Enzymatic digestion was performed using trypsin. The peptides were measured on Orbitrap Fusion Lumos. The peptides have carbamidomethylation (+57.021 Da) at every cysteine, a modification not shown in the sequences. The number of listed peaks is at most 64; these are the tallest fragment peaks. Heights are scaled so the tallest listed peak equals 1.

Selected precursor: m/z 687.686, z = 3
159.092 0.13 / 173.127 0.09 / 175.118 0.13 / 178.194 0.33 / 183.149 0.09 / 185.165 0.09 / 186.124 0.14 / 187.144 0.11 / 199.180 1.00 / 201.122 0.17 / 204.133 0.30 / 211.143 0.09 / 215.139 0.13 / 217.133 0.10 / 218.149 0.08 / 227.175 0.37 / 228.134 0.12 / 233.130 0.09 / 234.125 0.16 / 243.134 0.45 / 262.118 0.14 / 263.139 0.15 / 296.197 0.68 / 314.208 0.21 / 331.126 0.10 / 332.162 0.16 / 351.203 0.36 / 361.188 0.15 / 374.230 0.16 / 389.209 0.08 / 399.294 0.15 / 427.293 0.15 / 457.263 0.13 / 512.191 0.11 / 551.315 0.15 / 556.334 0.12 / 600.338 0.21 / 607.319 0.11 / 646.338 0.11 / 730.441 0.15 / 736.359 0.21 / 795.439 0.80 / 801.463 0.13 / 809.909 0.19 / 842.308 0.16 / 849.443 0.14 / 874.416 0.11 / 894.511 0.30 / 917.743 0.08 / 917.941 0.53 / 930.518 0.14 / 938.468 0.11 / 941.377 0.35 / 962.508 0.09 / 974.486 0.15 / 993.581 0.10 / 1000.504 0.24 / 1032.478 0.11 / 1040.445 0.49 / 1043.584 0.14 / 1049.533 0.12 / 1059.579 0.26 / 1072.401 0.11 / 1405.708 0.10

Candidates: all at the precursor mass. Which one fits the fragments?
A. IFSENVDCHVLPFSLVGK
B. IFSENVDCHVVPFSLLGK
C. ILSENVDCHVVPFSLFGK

C fits best. Matched b and y ions stand at 3 for A, 2 for B and 13 for C.

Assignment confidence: 0.99
Ion assignments:
y2+ +GK: 204.133
y3+ +F: 351.203
y5+ +SL: 551.315
y7+ +PF: 795.439
y8+ +V: 894.511
y9+ +V: 993.581
y12+ +DCH: 1405.708
y14++ +NV: 809.909
y15++ +E: 874.416
y16++ +S: 917.941
y17++ +L: 974.486
b2+ +IL: 227.175
b3+ +S: 314.208
y2-H2O+: 186.124
b3-H2O+: 296.197
a2+: 199.180
LS-CO internal: 173.127
LS internal: 201.122
SEN internal: 331.126
PFS internal: 332.162
VDCH internal: 512.191